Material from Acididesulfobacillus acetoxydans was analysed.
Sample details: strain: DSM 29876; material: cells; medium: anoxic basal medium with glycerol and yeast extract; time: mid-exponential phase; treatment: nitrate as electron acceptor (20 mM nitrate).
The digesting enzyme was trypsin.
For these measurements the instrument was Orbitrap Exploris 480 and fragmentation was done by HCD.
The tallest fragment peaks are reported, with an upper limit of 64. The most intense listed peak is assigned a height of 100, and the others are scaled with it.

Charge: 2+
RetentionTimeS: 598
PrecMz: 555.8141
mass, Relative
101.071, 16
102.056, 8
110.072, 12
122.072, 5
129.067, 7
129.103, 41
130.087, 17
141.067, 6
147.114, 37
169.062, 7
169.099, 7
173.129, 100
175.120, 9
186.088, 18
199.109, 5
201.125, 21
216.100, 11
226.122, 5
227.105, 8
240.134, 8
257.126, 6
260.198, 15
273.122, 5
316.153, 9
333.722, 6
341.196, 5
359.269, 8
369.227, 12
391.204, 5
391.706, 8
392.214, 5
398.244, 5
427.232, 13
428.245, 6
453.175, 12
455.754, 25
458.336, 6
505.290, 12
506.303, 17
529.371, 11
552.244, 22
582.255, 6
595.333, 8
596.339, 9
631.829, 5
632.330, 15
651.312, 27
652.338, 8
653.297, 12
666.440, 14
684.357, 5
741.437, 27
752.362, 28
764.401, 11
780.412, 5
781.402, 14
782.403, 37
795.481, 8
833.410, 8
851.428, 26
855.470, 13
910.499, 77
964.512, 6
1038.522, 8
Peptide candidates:
- TVDEHAVVIK, 0.99
Modifications: none; Chemical formula: C49H83N13O16; From protein: Type III pantothenate kinase (coaX, A0A8S0WLA8); Residues: 35-44; Measured neutral mass: 1109.614 Da; Stretches of unproven order: none
Peak assignments:
- 102.056: E immonium
- 110.072: H immonium
- 129.103: y1-18
- 130.087: y1-17
- 147.114: y1
- 173.129: a2
- 201.125: b2
- 260.198: y2
- 316.153: b3
- 333.722: y6(2+)
- 359.269: y3
- 398.244: y7(2+)
- 453.175: DEHA internal
- 455.754: y8(2+)
- 458.336: y4
- 505.290: y9(2+)
- 529.371: y5
- 582.255: b5
- 653.297: b6
- 666.440: y6
- 752.362: b7
- 795.481: y7
- 833.410: b8-18
- 851.428: b8
- 910.499: y8
- 964.512: b9